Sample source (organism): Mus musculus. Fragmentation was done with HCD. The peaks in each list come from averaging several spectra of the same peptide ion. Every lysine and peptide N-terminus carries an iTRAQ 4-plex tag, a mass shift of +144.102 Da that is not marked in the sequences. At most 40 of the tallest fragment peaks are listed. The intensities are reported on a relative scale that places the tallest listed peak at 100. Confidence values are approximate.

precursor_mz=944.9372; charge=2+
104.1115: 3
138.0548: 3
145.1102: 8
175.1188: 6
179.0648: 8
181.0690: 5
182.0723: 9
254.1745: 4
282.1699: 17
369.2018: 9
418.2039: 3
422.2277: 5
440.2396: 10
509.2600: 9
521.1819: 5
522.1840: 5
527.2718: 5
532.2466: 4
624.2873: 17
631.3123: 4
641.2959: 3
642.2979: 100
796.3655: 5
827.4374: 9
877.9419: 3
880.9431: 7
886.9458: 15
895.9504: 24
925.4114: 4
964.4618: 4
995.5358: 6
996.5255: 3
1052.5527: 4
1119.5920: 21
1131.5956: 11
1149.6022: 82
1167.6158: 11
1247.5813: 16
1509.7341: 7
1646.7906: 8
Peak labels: 175.1188 (y1 +R) | 925.4114 (y8) | 1247.5813 (y12) | 624.2873 (y12 2+) | 282.1699 (b1 +H) | 369.2018 (b2 +S) | 440.2396 (b3 +A) | 527.2718 (b4 +S) | 642.2979 (b5 +D) | 796.3655 (b7 +PG) | 964.4618 (b9 +PA) | 418.2039 (y4-H3PO4) | 532.2466 (y5-H3PO4) | 631.3123 (y6-H3PO4) | 827.4374 (y8-H3PO4) | 995.5358 (y10-H3PO4) | 1052.5527 (y11-H3PO4) | 1149.6022 (y12-H3PO4) | 1509.7341 (y16-H3PO4) | 422.2277 (b3-H2O) | 509.2600 (b4-H2O) | 254.1745 (a1) | 895.9504 (precursor-H3PO4 2+) | 145.1102 (intact tag) | 996.5255 (y10-H3PO4 iso1)
Peptide: HSASDPGPAPVVNS[Phospho]SSR (0.35) / HSASDPGPAPVVNSSS[Phospho]R (0.30) / HSASDPGPAPVVNSS[Phospho]SR (0.30)
The site of the modification is ambiguous.
From protein: Transport and Golgi organization protein 1 homolog (Mia3, Q8BI84) | Protein positions: 1751-1767